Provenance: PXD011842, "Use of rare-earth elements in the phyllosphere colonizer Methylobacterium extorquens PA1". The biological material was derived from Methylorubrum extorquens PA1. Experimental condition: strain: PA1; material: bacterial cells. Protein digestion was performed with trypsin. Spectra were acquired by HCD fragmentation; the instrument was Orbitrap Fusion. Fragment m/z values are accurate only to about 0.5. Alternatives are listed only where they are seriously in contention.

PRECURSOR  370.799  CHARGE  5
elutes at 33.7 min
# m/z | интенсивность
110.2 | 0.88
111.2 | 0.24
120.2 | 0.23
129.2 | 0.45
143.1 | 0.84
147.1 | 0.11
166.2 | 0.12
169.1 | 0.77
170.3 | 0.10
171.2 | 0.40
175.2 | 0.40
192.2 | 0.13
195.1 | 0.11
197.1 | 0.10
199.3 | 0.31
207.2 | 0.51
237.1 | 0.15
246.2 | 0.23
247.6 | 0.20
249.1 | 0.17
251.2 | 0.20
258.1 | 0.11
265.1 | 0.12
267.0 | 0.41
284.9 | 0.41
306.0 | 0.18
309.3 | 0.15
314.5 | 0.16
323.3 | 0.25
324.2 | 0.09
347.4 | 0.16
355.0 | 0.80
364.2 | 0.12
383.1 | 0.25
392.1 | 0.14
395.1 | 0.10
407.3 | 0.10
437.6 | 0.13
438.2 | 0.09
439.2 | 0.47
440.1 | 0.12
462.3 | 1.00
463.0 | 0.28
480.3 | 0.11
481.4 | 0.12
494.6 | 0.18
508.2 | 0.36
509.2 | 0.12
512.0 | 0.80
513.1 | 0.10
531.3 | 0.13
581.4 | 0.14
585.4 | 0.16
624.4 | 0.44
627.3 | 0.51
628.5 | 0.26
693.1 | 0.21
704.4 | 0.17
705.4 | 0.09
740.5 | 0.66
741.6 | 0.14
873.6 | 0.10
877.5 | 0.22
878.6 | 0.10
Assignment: AVVPVHGEALHLDEHAR
Confidence in the match: 99%
Modified residues: none; Chemical formula: C81H128N26O24; Bonds covered: 10 of 16; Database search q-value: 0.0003; Observed mass: 1848.959 Da; Residues whose order the peaks leave open: A1-V2, V3-V5, G7-E8, A9-L10, D13-E14
Fragment annotation:
110.2  imm. H
143.1  a2
171.2  b2
175.2  y1
192.2  y3^2
246.2  y2
383.1  y3
439.2  y7^2
462.3  y12^3
531.3  y9^2
585.4  b6-H2O
624.4  y11^2
627.3  y5
628.5  y5+i
693.1  y12^2
740.5  y6
741.6  y6+i
877.5  y7
878.6  y7+i